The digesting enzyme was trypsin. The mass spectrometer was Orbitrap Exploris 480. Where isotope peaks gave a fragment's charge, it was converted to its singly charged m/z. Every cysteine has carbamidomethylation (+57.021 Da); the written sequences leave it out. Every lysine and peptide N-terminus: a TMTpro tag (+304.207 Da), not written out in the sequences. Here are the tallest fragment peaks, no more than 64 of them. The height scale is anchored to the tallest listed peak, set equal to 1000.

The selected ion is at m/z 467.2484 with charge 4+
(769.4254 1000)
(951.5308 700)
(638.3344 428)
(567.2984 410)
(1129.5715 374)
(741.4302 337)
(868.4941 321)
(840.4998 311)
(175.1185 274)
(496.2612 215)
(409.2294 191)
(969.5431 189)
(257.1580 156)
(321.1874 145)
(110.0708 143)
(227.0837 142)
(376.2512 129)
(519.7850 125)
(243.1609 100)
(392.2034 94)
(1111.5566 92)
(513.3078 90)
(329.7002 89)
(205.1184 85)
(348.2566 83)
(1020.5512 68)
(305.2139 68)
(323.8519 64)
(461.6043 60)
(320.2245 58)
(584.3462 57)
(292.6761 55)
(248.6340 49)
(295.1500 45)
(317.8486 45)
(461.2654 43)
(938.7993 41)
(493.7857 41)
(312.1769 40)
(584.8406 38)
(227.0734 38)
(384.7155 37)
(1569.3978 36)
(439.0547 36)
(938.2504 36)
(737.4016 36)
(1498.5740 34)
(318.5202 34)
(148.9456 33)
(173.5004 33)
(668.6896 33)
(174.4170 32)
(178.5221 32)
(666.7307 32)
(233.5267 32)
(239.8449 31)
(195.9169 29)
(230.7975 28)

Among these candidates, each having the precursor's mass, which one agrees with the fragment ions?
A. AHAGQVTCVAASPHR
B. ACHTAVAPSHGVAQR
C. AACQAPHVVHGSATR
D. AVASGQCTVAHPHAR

Select A (AHAGQVTCVAASPHR). Matching the b and y ions to the spectrum gives 19 for A, 2 for B, 2 for C and 2 for D.

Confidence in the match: 0.99
Fragment matches: 110.0708 -> Imm-H, 175.1185 -> y1, 205.1184 -> y3++, 248.6340 -> y4++, 257.1580 -> b2++, 292.6761 -> b3++, 295.1500 -> y2-NH3, 305.2139 -> tag ion, 312.1769 -> y2, 321.1874 -> b4++, 348.2566 -> a1, 376.2512 -> b1, 392.2034 -> y3-NH3, 409.2294 -> y3, 496.2612 -> y4, 513.3078 -> b2, 567.2984 -> y5, 584.3462 -> b3, 638.3344 -> y6, 737.4016 -> y7, 741.4302 -> a5, 769.4254 -> b5, 840.4998 -> a6, 868.4941 -> b6, 951.5308 -> b7-H2O, 969.5431 -> b7, 1111.5566 -> b8-H2O, 1129.5715 -> b8